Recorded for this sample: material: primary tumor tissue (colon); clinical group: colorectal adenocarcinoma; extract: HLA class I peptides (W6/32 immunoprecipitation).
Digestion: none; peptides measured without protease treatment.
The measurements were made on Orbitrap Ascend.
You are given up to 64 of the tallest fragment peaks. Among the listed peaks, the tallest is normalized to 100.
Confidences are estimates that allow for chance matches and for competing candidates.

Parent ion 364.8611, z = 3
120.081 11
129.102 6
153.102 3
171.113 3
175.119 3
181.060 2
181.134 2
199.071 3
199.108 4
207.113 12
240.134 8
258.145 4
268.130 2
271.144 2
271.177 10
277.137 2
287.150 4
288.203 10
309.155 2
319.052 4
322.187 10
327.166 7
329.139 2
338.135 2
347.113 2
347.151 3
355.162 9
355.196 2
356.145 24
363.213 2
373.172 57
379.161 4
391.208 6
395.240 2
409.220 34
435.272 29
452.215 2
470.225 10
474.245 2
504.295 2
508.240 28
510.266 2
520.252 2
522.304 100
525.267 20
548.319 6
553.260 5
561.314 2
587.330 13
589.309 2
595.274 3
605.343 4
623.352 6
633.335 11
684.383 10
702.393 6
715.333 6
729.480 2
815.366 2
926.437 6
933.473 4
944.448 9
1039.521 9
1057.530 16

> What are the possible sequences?
KEDPTSFRL
Assignment confidence: 99%
Other possibilities: none

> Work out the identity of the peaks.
[(120.081, "imm F"), (171.113, "int(PT-28)"), (199.108, "int(PT)"), (240.134, "b2-18"), (258.145, "b2"), (271.177, "y2-17"), (277.137, "b5-18^2"), (288.203, "y2"), (355.162, "b3-18"), (356.145, "b3-17"), (373.172, "b3"), (391.208, "int(SFR)"), (435.272, "y3"), (452.215, "b4-18"), (470.225, "b4"), (504.295, "y4-18"), (522.304, "y4"), (553.260, "b5-18"), (589.309, "int(PTSFR)"), (605.343, "y5-18"), (623.352, "y5"), (702.393, "y6-18"), (944.448, "b8-17")]

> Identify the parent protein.
Protein transport protein Sec23B (SEC23B, Q15437), residues 564 to 572.

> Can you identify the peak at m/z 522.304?
The peak at m/z 522.304 is assigned to y4, which represents the last 4 residues (SFRL), charge 1+.

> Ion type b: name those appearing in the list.
b2, b3 and b4.